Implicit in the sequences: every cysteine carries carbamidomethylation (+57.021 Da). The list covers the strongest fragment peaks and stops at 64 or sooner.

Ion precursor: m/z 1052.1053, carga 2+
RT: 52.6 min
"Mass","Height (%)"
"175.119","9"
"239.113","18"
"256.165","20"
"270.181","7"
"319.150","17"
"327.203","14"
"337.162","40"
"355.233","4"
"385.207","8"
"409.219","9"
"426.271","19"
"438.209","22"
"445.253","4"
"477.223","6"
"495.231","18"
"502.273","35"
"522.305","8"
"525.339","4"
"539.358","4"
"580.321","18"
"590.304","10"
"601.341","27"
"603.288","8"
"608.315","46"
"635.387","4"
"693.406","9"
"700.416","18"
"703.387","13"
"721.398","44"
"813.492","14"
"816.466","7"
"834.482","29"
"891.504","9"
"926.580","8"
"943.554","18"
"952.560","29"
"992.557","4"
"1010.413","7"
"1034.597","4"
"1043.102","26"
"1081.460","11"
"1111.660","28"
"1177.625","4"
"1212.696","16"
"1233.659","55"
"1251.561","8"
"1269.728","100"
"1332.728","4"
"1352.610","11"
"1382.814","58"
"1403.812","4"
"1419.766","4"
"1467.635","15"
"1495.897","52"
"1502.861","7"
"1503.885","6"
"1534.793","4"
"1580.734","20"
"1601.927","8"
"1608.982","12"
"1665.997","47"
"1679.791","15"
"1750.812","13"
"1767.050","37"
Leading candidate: AQHTGLLLGTGQLLVVGGVNR
Reliability: 0.99
Calculated monoisotopic mass: 2102.1960 Da
Bond coverage: 16 of 20
Organism: Myxococcus xanthus
Observed mass: 2102.196 Da
Residues whose order the peaks leave open: A1-Q2, G11-Q12, G18-N20
Assigned peaks: 175.12 = y1; 239.11 = internal HT; 319.15 = b3-H2O; 337.16 = b3; 409.22 = internal HTGL; 438.21 = b4; 445.25 = y4; 477.22 = b5-H2O; 495.23 = b5; 502.27 = y5; 580.32 = b12-H2O++; 590.30 = b6-H2O; 601.34 = y6; 608.32 = b6; 693.41 = b14-H2O++; 700.42 = y7; 703.39 = b7-H2O; 721.40 = b7; 813.49 = y8; 816.47 = b8-H2O; 834.48 = b8; 891.50 = b9; 926.58 = y9; 943.55 = y19-H2O++; 952.56 = y19++; 992.56 = b10; 1043.10 = precursor-H2O++; 1111.66 = y11; 1177.63 = b12; 1212.70 = y12; 1269.73 = y13; 1382.81 = y14; 1403.81 = b14; 1495.90 = y15; 1502.86 = b15; 1601.93 = b16; 1608.98 = y16; 1666.00 = y17; 1767.05 = y18
Another precursor seems to contribute: GVVVAVLDTGIAYEDHGDFK (2+, m/z 1053.03): 256.17 = b3; 355.23 = b4; 426.27 = b5; 525.34 = b6; 603.29 = y5; 1081.46 = y9; 1251.56 = y11; 1352.61 = y12; 1467.64 = y13; 1679.79 = y15

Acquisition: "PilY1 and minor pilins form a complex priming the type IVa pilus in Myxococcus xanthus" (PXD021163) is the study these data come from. Sampled organism(s): Myxococcus xanthus DK 1622. Sample conditions: strain: DK1622 derivative. Proteolysis: trypsin. Mass spectrometer used: Q Exactive.